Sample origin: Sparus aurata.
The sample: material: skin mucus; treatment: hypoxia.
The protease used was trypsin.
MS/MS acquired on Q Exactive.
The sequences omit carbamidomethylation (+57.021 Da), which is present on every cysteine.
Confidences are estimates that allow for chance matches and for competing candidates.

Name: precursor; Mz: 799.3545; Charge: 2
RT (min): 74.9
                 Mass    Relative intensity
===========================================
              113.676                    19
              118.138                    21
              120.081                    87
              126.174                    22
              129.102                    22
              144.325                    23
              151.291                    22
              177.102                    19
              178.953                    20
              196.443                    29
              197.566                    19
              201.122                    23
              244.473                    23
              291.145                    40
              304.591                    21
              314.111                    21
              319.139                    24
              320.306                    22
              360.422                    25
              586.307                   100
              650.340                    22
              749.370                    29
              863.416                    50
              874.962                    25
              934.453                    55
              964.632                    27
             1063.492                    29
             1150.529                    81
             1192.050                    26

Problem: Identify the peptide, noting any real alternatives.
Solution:
- GGGFESEANYPQWR [99%]

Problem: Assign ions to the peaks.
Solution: 586.307 is y4; 749.370 is y5; 863.416 is y6; 934.453 is y7; 1063.492 is y8; 1150.529 is y9; 319.139 is b4; 291.145 is a4; 120.081 is imm(F)

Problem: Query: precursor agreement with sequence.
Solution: -0.8 ppm, based on a calculated m/z of 799.3551.